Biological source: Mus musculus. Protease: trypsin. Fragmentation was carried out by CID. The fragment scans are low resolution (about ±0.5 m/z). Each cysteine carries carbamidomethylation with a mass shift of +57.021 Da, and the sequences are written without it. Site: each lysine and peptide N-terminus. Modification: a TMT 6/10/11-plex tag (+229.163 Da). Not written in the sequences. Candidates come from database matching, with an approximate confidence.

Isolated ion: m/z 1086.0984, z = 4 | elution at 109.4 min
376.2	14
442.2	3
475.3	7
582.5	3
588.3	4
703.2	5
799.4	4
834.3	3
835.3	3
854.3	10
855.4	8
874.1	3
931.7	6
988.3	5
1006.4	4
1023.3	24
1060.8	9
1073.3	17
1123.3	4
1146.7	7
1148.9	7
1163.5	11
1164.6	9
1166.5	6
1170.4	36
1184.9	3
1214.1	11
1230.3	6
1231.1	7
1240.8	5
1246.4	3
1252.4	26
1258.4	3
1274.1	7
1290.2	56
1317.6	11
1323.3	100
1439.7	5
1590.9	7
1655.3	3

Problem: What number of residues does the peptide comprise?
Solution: 35 residues in total.

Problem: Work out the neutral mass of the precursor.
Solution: Using (m/z − 1.00728) × 4, the mass is 4340.364 Da.

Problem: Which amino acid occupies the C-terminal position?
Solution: Lysine, K.

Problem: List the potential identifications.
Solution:
- VLPLTTPLVDGEDESSGASVVAIDNKIEQAMDLVK 99%

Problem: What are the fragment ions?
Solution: 1023.3 y14++, 1073.3 y15++, 376.2 y1+, 1317.6 b11-H2O+ or y21++, 1163.5 b9+, 854.3 b6+, 1164.6 b9+ iso1, 475.3 y2+, 1230.3 y19++, 1166.5 y17++, 703.2 y4+, 1240.8 b23++, 588.3 y3+, 874.1 y11++, 442.2 b2+, 834.3 y5+

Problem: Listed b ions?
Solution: b2, b6, b9 and b23.